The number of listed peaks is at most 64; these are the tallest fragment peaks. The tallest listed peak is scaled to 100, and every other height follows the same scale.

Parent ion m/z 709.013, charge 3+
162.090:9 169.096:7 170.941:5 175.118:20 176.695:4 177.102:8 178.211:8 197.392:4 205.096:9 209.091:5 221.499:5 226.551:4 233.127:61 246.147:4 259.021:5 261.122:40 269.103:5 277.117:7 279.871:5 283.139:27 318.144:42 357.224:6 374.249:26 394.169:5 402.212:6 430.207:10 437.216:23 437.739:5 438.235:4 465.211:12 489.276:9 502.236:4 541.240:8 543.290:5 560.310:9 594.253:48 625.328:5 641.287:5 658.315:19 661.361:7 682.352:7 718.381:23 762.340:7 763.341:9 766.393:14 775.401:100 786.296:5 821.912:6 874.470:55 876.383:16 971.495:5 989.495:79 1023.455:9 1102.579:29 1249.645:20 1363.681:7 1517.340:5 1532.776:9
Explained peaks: 175.118 y1 +R; 374.249 y3 +AK; 489.276 y4 +D; 560.310 y5 +A; 661.361 y6 +T; 718.381 y7 +G; 775.401 y8 +G; 874.470 y9 +V; 437.739 y9++; 989.495 y10 +D; 1102.579 y11 +L; 1249.645 y12 +F; 625.328 y12++; 1363.681 y13 +N; 682.352 y13++; 766.393 y15++ +PA; 261.122 b2 +(+26)-YA; 318.144 b3 +G; 465.211 b4 +F; 594.253 b5 +E; 762.340 b7 +PA; 876.383 b8 +N; 1023.455 b9 +F; 357.224 y3-NH3; 543.290 y5-NH3; 971.495 y10-H2O; 821.912 y16-H2O++; 162.090 a1; 233.127 a2; 437.216 a4; 169.096 int PA; 177.102 int GF-CO; 205.096 int GF; 277.117 int FE; 283.139 int PAN; 430.207 int PANF; 658.315 int PANFLD
Ranking:
1. (+26)-YAGFEPANFLDVGGTADAKR, probability 90%
Modified residues: an acetaldehyde adduct on the N-terminus
Intensity explained: 87%
Bonds covered: 16 of 19
Protein: Succinate--CoA ligase [ADP-forming] subunit beta (sucC, A5FHX8)
Protein positions: 287-306
Organism: Flavobacterium johnsoniae
Residues whose order the peaks leave open: Y1-A2, P6-A7, A18-K19

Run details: Sample species: Flavobacterium johnsoniae UW101. Experimental condition: strain: UW101; material: soluble fraction; extract: SDS-PAGE gel bands, trypsin digest. Enzyme: trypsin. Spectra were acquired on Orbitrap Fusion Lumos.